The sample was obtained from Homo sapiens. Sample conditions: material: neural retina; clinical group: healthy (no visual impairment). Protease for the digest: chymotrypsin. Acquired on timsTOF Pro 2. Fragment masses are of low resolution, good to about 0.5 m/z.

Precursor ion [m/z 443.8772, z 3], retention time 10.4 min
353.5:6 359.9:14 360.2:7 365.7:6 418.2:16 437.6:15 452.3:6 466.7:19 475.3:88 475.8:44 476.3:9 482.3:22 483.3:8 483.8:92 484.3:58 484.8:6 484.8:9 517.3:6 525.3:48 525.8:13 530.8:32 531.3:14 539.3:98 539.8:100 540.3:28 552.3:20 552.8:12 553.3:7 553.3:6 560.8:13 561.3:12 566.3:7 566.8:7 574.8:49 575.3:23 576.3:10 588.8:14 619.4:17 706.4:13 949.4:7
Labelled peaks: 530.8 y_9++; 619.4 b_5; 706.4 b_6; 418.2 b_7++; 949.4 b_8; 475.3 b_8++; 539.3 b_9++; 574.8 b_10++; 482.3 b_4 or y_8++
Peptide candidates:
* RLPDHSENQAY, probability 99%
Modifications: none
Elemental formula: C56H84N18O20
Theoretical neutral mass: 1328.6109 Da
Intensity explained: 35%
Backbone bonds with an ion: 7 of 10
Species: Homo sapiens
Measured neutral mass: 1328.610 Da